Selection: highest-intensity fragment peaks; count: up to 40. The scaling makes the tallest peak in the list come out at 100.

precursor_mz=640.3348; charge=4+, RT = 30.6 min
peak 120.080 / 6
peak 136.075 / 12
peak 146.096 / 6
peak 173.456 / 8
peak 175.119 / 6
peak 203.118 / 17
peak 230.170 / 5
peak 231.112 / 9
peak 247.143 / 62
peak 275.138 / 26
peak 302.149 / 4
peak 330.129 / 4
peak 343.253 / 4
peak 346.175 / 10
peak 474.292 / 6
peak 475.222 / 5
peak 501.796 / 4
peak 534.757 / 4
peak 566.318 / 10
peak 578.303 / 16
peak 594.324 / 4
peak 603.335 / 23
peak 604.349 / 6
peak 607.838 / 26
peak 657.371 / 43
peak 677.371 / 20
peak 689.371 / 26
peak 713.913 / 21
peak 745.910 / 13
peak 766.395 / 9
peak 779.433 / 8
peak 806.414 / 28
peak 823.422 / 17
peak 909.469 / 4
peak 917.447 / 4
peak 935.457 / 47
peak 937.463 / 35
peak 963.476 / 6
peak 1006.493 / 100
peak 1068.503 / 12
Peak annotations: 175.119 = y1; 501.796 = y6²⁺; 566.318 = y7²⁺; 689.371 = y9²⁺; 745.910 = y10²⁺; 343.253 = b1; 474.292 = b2; 603.335 = b3; 766.395 = b4; 823.422 = b5; 937.463 = b6; 1068.503 = b7; 657.371 = y9-CH4SO²⁺; 713.913 = y10-CH4SO²⁺; 909.469 = a6; 136.075 = immonium Y; 230.170 = cleaved tag
Peptide call: (+229.16)-LMEYGNMLVM(+15.99)EQENVK(+229.16)R
Confidence: secure
Competing matches: none
Modifications: a TMT 6/10/11-plex tag on the N-terminus, oxidation on M10 and a TMT 6/10/11-plex tag on K16
Theoretical neutral mass: 2557.3108 Da
Precursor error: -0.3 ppm
Explained intensity: 37%
Measured neutral mass: 2557.310 Da

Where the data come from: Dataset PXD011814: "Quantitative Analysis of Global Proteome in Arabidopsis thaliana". Sampled organism(s): Arabidopsis thaliana. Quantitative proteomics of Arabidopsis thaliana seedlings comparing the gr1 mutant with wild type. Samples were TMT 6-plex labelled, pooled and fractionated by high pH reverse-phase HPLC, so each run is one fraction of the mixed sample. Liquid nitrogen grinding, urea lysis, TCA precipitation, trypsin digestion, TMT 6-plex labelling, high pH RP-HPLC into 18 fractions, nanoLC-MS/MS on Q Exactive with EASY-nLC 1000. Experimental condition: material: seedling. Protein digestion was performed with trypsin. Precursors were fragmented using HCD; instrument: Q Exactive.